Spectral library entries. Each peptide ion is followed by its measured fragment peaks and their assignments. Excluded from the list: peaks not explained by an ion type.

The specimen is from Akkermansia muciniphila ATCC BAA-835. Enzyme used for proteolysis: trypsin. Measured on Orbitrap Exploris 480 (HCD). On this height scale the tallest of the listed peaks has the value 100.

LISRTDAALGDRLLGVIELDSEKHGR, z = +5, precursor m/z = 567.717
102.055	7	imm E
199.181	100	a2
227.175	22	b2
232.141	7	y2
357.187	13	y6²⁺
369.199	17	y3
414.698	8	y7²⁺
460.216	7	int SRTD
471.244	19	y8²⁺
497.294	9	y4
526.760	8	y9-H2O²⁺
535.765	18	y9²⁺
592.307	14	y10²⁺
626.343	12	y5
632.010	33	y17³⁺
669.707	20	y18³⁺
686.384	7	b6
757.419	11	b7
776.945	15	b15²⁺
826.480	19	b16²⁺
939.021	21	b18-NH3²⁺
941.476	10	y8
1070.525	7	y9
Confidence: high

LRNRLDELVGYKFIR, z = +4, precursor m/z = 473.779
120.081	10	imm F
136.076	42	imm Y
175.119	12	y1
218.139	4	y3²⁺
270.673	3	b4²⁺
273.674	8	y4-NH3²⁺
282.186	8	y4²⁺
288.203	15	y2
292.165	3	int YK
363.721	6	y5²⁺
384.727	30	b6²⁺
392.232	7	y6²⁺
418.250	2	y3-NH3
435.271	100	y3
441.763	4	y7²⁺
449.249	44	b7²⁺
469.276	4	prec-H2O⁴⁺
469.526	9	prec-H2O⁴⁺+i
469.776	7	prec-H2O⁴⁺+2i
505.791	46	b8²⁺
523.306	3	b4-NH3
535.639	3	b13³⁺
546.339	2	y4-NH3
555.326	19	b9²⁺
562.828	3	y9²⁺
563.367	33	y4
583.836	94	b10²⁺
620.339	2	y10²⁺
665.367	43	b11²⁺
729.412	8	b12²⁺
729.917	10	b12²⁺+i
783.451	20	y6
880.463	3	b7-NH3
993.548	2	b8-NH3
Confidence: high

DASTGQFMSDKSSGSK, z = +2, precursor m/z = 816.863
101.071	6	imm Q
129.102	15	y1-H2O
130.086	6	y1-NH3
147.113	12	y1
159.076	21	a2
171.077	9	int ST-H2O
187.071	32	b2
189.087	5	int ST
234.146	5	y2
256.093	20	b3-H2O
274.103	19	b3
287.135	15	int TGQ
291.167	14	y3
357.140	27	b4-H2O
374.167	6	int STGQ
378.199	16	y4
414.161	12	b5-H2O
432.173	6	b5
465.230	26	y5
537.250	8	y10²⁺
542.218	8	b6-H2O
560.232	14	b6
592.276	7	y11-H2O²⁺
592.765	13	y11-NH3²⁺
593.329	30	y6
601.285	9	y11²⁺
629.789	38	y12²⁺
671.803	9	y13-NH3²⁺
680.314	52	y13²⁺
689.289	8	b7-H2O
707.296	12	b7
708.350	16	y7
714.824	9	y14-H2O²⁺
723.829	51	y14²⁺
759.350	20	y15²⁺
795.384	66	y8
807.859	31	prec-H2O²⁺
808.349	33	prec-NH3²⁺
926.426	83	y9
1055.483	10	y10-H2O
1073.493	100	y10
1184.530	10	y11-NH3
1201.554	22	y11
1241.542	8	y12-NH3
1258.573	63	y12
1359.624	18	y13
1446.656	7	y14
Confidence: high

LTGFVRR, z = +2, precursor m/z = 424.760
112.087	20	imm R-NH3
120.081	16	imm F
175.119	100	y1
187.144	50	a2
215.139	24	b2
254.149	10	b3-H2O
317.693	22	y5²⁺
359.705	12	y6-NH3²⁺
368.217	89	y6²⁺
413.263	9	y3-NH3
415.755	38	prec-H2O²⁺
416.249	28	prec-NH3²⁺
460.265	8	int GFVR
560.334	10	y4-NH3
617.352	84	y5-NH3
634.379	53	y5
646.404	10	a6
674.399	38	b6
718.400	68	y6-NH3
735.426	41	y6
Confidence: fairly high